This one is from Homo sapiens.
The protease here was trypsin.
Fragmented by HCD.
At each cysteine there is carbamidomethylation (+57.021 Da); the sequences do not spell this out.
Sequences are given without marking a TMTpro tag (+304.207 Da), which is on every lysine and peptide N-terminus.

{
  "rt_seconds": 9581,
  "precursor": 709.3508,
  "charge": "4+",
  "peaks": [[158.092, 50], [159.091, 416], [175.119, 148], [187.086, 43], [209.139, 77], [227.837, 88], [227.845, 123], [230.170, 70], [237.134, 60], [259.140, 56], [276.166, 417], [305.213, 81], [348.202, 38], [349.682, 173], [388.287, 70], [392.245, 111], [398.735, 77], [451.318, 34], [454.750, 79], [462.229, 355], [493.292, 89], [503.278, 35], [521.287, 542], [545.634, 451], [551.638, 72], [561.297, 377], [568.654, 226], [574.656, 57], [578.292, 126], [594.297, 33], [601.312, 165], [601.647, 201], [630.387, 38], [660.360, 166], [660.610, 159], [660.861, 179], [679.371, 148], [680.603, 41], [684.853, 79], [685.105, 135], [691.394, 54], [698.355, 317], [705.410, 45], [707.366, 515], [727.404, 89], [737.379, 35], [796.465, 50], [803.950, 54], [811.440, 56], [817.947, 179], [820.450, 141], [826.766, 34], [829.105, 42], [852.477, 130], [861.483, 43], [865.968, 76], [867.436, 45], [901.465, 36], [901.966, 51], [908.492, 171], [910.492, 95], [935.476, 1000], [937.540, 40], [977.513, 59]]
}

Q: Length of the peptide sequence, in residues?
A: Its length is 18 residues.

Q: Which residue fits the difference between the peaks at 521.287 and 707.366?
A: Gap 186.079: tryptophan (W), residue mass 186.079.

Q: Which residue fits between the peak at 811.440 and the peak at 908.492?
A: The difference is 97.052, which corresponds to proline (P), residue mass 97.053.

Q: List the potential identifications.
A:
- SEWLDPS(ph)QKS(ph)PLHVGETR: 99%

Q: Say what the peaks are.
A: 175.12 [y(1)+] | 276.17 [y(2)+] | 462.23 [y(4)+] | 561.30 [y(5)+] | 698.36 [y(6)+] | 349.68 [y(6)++] | 811.44 [y(7)+] | 908.49 [y(8)+] | 454.75 [y(8)++] | 392.25 [b(1)+] | 521.29 [b(2)+] | 707.37 [b(3)+] | 820.45 [b(4)+] | 935.48 [b(5)+] | 158.09 [y(1)-NH3+] | 259.14 [y(2)-NH3+] | 977.51 [y(9)-H3PO4+] | 705.41 [y(10)-H3PO4++] | 901.47 [y(13)-H3PO4++] | 493.29 [a(2)+] | 679.37 [a(3)+] | 684.85 [precursor-H3PO4++++] | 209.14 [int(HV-CO)] | 237.13 [int(HV)] | 348.20 [int(PLH)] | 159.09 [imm W] | 305.21 [whole tag] | 685.11 [precursor-H3PO4++++ isotope] | 901.97 [y(13)-H3PO4++ isotope]

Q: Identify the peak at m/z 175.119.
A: m/z 175.119, ion y(1)+, the last residue (R), charge 1+.

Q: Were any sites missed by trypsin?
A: 1, C-terminal to K9.